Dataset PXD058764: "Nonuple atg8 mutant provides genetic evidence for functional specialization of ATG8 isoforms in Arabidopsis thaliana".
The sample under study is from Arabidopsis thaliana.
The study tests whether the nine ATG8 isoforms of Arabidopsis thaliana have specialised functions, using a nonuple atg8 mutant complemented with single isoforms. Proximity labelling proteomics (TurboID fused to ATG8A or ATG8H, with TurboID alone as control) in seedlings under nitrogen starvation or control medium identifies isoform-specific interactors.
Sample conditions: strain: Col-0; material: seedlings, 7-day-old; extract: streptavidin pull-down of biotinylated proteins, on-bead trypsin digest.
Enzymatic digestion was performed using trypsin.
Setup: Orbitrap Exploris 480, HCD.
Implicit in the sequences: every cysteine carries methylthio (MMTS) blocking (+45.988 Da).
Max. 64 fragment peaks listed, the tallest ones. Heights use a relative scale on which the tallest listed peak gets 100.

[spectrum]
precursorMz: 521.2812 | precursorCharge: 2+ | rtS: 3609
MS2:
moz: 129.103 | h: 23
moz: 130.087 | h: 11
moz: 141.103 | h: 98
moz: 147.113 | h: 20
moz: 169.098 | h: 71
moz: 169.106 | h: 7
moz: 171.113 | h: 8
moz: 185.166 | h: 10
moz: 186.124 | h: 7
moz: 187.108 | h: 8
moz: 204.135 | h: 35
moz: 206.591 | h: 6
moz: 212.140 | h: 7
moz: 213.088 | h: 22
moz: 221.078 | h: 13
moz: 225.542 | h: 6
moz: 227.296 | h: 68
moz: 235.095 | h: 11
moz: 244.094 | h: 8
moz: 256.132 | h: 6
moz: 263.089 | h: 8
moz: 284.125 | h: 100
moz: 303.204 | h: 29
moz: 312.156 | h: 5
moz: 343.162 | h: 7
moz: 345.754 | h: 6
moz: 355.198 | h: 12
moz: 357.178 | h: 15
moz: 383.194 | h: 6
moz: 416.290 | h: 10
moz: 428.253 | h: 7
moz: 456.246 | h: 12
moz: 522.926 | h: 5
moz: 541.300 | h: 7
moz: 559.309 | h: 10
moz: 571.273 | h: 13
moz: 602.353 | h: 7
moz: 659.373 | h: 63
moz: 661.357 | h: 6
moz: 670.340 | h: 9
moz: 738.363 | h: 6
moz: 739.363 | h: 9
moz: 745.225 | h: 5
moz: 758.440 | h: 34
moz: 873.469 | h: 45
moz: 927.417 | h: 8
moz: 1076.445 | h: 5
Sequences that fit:
1. (+26)-AADVGADLVGK: 0.85
Modifications: an acetaldehyde adduct on the N-terminus; Precursor mass error: -2.3 ppm; Intensity explained: 70%; Bonds covered: 8 of 10
Fragment assignments:
- 129.103: y1-18
- 130.087: y1-17
- 141.103: a2
- 147.113: y1
- 169.098: b2
- 186.124: y2-18
- 187.108: y2-17
- 204.135: y2
- 244.094: int(GAD)
- 256.132: a3
- 284.125: b3
- 303.204: y3
- 343.162: int(ADVG)
- 355.198: a4
- 357.178: int(GADL)
- 383.194: b4
- 416.290: y4
- 602.353: y6
- 659.373: y7
- 739.363: b8
- 758.440: y8
- 873.469: y9